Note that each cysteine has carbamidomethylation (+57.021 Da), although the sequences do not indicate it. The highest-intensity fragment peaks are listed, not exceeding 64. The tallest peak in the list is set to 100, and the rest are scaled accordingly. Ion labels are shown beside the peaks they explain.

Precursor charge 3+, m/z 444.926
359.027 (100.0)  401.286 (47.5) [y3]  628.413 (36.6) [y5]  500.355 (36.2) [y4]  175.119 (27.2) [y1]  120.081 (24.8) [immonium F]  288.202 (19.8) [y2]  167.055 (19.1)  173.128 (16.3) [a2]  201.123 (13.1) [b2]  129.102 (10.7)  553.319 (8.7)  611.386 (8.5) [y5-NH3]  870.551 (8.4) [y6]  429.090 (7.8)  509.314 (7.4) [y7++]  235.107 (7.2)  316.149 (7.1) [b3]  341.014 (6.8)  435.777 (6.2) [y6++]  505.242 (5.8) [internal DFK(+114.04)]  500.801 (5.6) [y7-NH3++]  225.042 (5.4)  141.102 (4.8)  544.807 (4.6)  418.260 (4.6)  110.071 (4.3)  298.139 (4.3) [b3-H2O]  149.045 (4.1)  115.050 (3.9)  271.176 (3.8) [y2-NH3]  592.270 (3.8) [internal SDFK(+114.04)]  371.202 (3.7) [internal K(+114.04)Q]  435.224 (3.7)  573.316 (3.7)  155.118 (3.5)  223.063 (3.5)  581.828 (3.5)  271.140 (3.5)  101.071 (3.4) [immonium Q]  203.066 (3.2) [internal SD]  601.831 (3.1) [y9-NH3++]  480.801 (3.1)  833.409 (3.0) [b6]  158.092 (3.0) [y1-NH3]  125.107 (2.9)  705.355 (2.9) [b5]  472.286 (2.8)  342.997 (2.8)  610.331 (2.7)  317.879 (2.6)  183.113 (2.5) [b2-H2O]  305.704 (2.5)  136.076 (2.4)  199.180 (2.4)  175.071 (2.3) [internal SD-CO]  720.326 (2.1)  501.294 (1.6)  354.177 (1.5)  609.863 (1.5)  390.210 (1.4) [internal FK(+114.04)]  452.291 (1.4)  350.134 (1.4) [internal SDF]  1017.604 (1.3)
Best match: LSDFK(+114.04)QVLLR
Probability: 0.99
Mods: a diglycine remnant of ubiquitin on K5
Chemical formula: C60H101N17O17
Calculated monoisotopic mass: 1331.7561 Da
Share of listed intensity explained: 56%
Backbone bonds with an ion: 8 of 9
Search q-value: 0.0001
Protein: Cleavage and polyadenylation specificity factor subunit 2 (Cpsf2, O35218)
Position in protein: 721-730
Residues whose order the peaks leave open: L1-S2

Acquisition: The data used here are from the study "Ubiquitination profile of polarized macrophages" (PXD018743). Source organism: Mus musculus. Experimental condition: material: macrophages; treatment: vehicle (PBS); extract: K-ε-GG ubiquitin remnant peptide enrichment. Peptides were generated by digestion with trypsin. Instrument = Q Exactive; fragmentation = HCD.